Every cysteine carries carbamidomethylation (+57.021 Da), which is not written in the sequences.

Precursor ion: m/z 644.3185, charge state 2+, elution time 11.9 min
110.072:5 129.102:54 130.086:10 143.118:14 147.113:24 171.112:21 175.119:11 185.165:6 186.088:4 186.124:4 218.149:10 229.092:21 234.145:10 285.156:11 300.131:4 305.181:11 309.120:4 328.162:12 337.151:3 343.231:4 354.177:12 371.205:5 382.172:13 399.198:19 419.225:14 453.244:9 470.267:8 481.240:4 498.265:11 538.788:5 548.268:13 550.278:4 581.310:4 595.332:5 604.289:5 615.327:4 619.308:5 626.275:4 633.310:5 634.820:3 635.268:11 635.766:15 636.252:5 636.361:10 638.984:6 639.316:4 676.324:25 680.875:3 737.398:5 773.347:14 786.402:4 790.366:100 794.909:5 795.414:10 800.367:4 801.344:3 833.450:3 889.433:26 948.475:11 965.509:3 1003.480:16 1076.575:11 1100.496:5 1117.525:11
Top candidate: VANNVNGAENASK [99%]
PTMs: none; Error: +0.7 ppm; Explained intensity: 68%; Bonds covered: 11 of 12; From protein: RRM domain-containing protein (A0A7M7H1Y0); Protein positions: 56-68; Order taken from the database: V1-A2
Annotated peaks: 129.102 y1-18, 130.086 y1-17, 143.118 a2, 147.113 y1, 171.112 b2, 186.088 int AN, 229.092 int NN, 234.145 y2, 285.156 b3, 300.131 int ANN, 305.181 y3, 328.162 int NNV, 371.205 a4, 382.172 b4-17, 399.198 b4, 419.225 y4, 481.240 b5-17, 498.265 b5, 548.268 y5, 619.308 y6, 676.324 y7, 773.347 y8-17, 790.366 y8, 889.433 y9, 1003.480 y10, 1100.496 y11-17, 1117.525 y11

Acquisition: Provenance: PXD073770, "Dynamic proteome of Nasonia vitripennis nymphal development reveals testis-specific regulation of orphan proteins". Sample origin: Nasonia vitripennis. Proteins were digested with trypsin. Note that the instrument was Q Exactive HF.